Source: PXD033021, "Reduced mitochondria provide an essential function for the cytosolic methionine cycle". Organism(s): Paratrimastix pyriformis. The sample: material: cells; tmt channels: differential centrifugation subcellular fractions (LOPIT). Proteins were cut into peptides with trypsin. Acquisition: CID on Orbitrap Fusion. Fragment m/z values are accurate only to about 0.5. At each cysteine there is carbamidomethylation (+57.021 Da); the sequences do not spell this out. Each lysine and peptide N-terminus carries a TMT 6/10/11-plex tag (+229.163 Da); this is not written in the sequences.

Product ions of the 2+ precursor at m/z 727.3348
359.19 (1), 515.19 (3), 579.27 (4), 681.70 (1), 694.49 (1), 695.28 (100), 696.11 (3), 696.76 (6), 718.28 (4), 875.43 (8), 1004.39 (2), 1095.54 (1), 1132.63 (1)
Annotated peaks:
m/z 579.27: y4
m/z 359.19: b1 +E
m/z 875.43: b6
m/z 1004.39: b7 +E
m/z 1132.63: b8 +Q
m/z 718.28: precursor-H2O++
Rank 1: EGALCDEQM[+15.9949]R
Match confidence: 90%
Alternatives: none close
Calculated monoisotopic mass: 1452.6540 Da; Precursor error: +0.7 ppm; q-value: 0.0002; Neutral mass: 1452.655 Da; Residues the ladder does not order: G2-D6, M9-R10